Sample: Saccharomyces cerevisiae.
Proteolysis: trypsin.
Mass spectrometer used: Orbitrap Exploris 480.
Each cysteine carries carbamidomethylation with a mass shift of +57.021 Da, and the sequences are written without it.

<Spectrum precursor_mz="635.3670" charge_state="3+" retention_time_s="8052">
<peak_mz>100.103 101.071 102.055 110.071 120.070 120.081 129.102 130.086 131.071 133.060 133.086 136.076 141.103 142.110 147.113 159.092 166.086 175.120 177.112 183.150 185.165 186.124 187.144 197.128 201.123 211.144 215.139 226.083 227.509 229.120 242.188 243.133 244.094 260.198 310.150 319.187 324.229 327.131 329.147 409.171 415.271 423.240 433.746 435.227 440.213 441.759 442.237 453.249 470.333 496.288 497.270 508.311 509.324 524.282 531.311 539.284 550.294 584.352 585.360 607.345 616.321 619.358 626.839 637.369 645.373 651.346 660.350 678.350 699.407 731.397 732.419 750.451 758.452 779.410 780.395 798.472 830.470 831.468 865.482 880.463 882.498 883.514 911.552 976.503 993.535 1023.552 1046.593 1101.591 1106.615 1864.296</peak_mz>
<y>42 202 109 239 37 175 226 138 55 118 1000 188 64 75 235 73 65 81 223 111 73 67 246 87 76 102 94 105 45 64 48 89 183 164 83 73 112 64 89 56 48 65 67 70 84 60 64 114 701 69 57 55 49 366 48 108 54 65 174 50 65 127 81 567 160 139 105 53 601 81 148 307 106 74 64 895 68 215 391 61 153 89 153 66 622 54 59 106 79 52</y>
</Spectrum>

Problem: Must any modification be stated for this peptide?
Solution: No modifications to list.

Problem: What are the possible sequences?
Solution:
1. TLTHALIDQIVNDPILK (99%)

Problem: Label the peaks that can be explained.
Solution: {"y1 +K": 147.113, "y2 +L": 260.198, "y3(2+) +I": 187.144, "y4 +P": 470.333, "y5 +D": 585.360, "y6 +N": 699.407, "y7 +V": 798.472, "y8 +I": 911.552, "b2 +TL": 215.139, "b4 +TH": 453.249, "b5 +A": 524.282, "b6 +L": 637.369, "b6(2+)": 319.187, "b7 +I": 750.451, "b8 +D": 865.482, "b9 +Q": 993.535, "b9(2+)": 497.270, "b10 +I": 1106.615, "y1-H2O": 129.102, "y1-NH3": 130.086, "y2-H2O": 242.188, "b2-H2O": 197.128, "b4-H2O": 435.227, "b6-H2O": 619.358, "b9-NH3": 976.503, "a5": 496.288, "internal PI-CO": 183.150, "internal ID-CO": 201.123, "internal PI": 211.144, "internal ID": 229.120, "internal DQ": 244.094, "internal THA": 310.150, "internal PIL": 324.229, "internal NDP": 327.131, "internal VND": 329.147, "internal NDPI": 440.213, "Imm-Q": 101.071, "Imm-H": 110.071}

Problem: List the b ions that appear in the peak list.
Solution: b2, b4, b5, b6, b7, b8, b9 and b10.

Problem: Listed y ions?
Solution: y1, y2, y3, y4, y5, y6, y7 and y8.

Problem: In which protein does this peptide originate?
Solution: Acyl-coenzyme A oxidase (POX1, P13711), residues 46 to 62.